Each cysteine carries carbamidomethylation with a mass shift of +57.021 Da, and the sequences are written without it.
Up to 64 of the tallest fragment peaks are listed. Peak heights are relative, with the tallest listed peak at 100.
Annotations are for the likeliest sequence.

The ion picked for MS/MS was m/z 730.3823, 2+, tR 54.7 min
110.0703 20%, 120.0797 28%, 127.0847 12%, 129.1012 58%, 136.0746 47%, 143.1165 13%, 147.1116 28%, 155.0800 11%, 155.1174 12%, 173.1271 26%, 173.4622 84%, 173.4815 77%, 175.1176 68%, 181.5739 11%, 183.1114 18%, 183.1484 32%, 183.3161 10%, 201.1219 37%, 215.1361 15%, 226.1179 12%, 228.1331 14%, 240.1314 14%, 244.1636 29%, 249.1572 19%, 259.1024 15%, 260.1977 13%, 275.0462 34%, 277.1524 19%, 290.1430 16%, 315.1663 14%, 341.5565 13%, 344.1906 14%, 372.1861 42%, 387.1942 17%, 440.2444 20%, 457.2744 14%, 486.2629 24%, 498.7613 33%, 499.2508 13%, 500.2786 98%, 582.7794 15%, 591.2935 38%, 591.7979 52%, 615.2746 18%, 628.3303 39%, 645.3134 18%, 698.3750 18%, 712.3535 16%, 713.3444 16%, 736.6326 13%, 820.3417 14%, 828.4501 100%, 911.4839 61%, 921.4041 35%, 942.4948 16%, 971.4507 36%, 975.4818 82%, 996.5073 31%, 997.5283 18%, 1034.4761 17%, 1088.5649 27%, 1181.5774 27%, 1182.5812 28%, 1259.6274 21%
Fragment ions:
- y7, 828.4501
- y4, 500.2786
- y8, 975.4818
- y1, 175.1176
- y8-CH4SO, 911.4839
- b4, 372.1861
- y5, 628.3303
- b2, 201.1219
- y9, 1088.5649
- a2, 173.1271
- y11, 1259.6274
- int. TQPL, 440.2444
- b6-NH3, 615.2746
- precursor-CH4SO 2+, 698.3750
- b2-H2O, 183.1114
- y6-NH3, 712.3535
- y2, 290.1430
- int. SGN, 259.1024
- a4, 344.1906
- b3-H2O, 240.1314
Sequences that fit:
1. LSGNLM[Oxidation]VTQPLDR - 99%
Molecular formula: C61H106N18O21S | Mass error: -0.0 ppm | Matched intensity: 41% | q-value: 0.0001 | Order not shown by the fragments: L1-S2, G3-N4, V7-T8, P10-L11

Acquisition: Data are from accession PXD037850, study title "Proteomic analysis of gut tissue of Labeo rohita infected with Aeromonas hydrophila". Species: Labeo rohita. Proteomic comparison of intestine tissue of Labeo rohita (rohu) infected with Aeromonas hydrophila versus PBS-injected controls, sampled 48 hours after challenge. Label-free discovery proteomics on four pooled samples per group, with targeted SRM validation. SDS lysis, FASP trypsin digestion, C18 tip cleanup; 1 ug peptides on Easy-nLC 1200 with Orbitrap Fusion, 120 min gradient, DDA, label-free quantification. Experimental condition: material: intestine tissue; treatment: vehicle (PBS injection); time: 48 hours post infection. Digestion of the proteins employed trypsin. Acquisition details: instrument Orbitrap Fusion, fragmentation HCD.